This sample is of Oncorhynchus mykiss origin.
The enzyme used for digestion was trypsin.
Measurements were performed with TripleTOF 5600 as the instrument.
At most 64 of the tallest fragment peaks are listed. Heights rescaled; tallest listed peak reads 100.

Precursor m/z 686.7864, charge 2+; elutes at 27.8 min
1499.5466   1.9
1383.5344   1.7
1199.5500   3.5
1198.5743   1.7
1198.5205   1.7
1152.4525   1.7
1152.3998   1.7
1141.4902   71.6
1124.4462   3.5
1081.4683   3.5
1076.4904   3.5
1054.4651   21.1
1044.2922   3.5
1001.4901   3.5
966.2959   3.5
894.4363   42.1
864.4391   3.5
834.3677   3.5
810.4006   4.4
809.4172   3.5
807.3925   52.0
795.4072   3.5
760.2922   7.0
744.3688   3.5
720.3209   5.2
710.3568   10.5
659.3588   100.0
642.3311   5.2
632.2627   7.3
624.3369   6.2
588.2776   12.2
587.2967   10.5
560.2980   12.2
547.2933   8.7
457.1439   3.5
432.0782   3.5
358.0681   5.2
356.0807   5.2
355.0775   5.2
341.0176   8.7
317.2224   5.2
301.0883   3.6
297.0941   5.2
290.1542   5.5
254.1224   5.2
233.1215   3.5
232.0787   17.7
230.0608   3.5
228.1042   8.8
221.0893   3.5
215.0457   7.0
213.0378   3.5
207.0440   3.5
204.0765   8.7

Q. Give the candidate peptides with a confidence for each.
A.
  AC[Carbamidomethyl]SC[Carbamidomethyl]SPYGTVDR (99%)

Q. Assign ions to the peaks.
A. 1141.4902 y10+, 807.3925 y7+, 894.4363 y8+, 1054.4651 y9+, 232.0787 b2+, 710.3568 y6+, 204.0765 a2+, 547.2933 y5+, 1124.4462 y10-NH3+

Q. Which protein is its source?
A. Laminin subunit gamma-1 (A0A8C7SAJ1), residues 881 to 892 (other genes whose proteins hold it: 3).

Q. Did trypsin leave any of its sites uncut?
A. There are none.

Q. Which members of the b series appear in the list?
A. b2.